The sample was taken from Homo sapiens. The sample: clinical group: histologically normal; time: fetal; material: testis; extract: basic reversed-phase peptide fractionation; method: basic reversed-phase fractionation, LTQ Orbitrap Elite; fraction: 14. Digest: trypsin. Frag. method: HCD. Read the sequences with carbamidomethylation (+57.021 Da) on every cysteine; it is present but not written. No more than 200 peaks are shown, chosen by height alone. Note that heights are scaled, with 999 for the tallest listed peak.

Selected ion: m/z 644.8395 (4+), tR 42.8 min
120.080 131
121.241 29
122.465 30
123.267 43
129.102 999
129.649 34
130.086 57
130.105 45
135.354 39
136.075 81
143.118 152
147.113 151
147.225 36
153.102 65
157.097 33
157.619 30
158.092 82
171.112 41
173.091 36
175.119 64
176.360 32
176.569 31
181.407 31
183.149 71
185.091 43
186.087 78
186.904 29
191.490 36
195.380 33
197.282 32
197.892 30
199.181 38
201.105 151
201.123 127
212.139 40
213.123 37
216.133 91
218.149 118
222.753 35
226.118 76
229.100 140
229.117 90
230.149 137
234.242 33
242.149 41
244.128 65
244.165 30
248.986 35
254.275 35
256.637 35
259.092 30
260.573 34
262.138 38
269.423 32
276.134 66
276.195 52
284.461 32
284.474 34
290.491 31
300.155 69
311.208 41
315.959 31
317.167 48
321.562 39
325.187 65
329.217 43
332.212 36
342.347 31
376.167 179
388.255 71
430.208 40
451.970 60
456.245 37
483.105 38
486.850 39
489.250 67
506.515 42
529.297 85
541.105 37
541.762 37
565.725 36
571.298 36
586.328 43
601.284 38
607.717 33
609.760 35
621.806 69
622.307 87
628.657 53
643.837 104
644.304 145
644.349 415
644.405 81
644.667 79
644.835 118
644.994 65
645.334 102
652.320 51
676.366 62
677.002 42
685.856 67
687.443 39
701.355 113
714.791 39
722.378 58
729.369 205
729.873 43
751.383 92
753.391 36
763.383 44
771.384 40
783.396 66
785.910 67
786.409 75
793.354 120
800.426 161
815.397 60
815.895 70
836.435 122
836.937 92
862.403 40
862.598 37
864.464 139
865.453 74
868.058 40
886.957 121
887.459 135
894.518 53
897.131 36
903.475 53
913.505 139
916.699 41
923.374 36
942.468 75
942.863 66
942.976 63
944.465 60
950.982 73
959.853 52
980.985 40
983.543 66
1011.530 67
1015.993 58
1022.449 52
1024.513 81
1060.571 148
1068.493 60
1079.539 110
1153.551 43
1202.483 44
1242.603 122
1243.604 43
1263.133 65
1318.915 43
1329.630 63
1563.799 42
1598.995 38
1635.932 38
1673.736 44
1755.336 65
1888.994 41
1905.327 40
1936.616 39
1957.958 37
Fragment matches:
mz,ion
147.11,y1 +K
218.15,y2 +A
388.26,y4 +AV
1079.54,y10
1242.60,y11 +Y
621.81,y11^2
685.86,y12^2 +K
729.37,y13^2 +S
785.91,y14^2 +I
836.44,y15^2 +T
886.96,y16^2 +T
950.98,y17^2 +Q
1024.51,y18^2 +F
230.15,b2 +TK
329.22,b3 +V
529.30,b5 +EA
676.37,b6 +F
129.10,y1-H2O
130.09,y1-NH3
201.12,y2-NH3
942.47,y17-NH3^2
1015.99,y18-NH3^2
212.14,b2-H2O
213.12,b2-NH3
311.21,b3-H2O
256.64,b5-NH3^2
786.41,b7-H2O
644.84,p^4
242.15,internal AVA
300.16,internal VEA
120.08,imm. F
136.08,imm. Y
130.11,y1-H2O+i
622.31,y11^2+i
729.87,y13^2+i
836.94,y15^2+i
887.46,y16^2+i
942.98,y17-NH3^2+i
1243.60,y11+i
Call: TKVEAFQTTISKYFSERGDAVAK
Certainty: near certain
Mods: none | Chemical formula: C115H182N30O37 | Monoisotopic mass: 2575.3282 Da | Mass error: +0.3 ppm | Share of listed intensity explained: 36% | Source protein: Proteasome activator complex subunit 2 (PSME2, Q9UL46) | Protein's organism: Homo sapiens | Neutral mass: 2575.329 Da